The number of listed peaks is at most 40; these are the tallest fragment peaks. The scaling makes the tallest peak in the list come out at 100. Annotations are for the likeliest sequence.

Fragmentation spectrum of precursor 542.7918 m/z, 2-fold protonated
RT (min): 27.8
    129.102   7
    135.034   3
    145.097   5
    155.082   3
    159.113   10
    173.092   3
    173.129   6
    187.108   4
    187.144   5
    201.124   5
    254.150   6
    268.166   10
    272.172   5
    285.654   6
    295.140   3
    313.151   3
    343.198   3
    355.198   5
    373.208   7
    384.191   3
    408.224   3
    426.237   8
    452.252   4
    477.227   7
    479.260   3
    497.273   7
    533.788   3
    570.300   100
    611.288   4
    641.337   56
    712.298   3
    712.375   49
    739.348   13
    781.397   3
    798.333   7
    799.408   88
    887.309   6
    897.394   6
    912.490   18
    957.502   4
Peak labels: [(145.10, "a2+"), (155.08, "b2-H2O+"), (173.09, "b2+"), (173.13, "LS-CO internal"), (201.12, "LS internal"), (268.17, "b3-H2O+"), (272.17, "y2+"), (285.65, "y5++"), (343.20, "LSAA internal"), (355.20, "b4-H2O+"), (373.21, "b4+"), (426.24, "b5-H2O+"), (497.27, "b6-H2O+"), (533.79, "parent-H2O++"), (570.30, "y5+"), (641.34, "y6+"), (712.38, "y7+"), (781.40, "y8-H2O+"), (799.41, "y8+"), (912.49, "y9+")]
Candidate: ATLSAAPSNPR - very high
Explained intensity: 79% | Order taken from the database: A1-T2, P7-N9, P10-R11

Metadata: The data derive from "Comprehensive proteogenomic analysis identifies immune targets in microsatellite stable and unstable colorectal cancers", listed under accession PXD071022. Species: Homo sapiens. Conditions of this sample: material: primary tumor tissue (colon); clinical group: colorectal adenocarcinoma; extract: HLA class I peptides (W6/32 immunoprecipitation). No protease was used to prepare these peptides. Spectra were acquired on Orbitrap Ascend.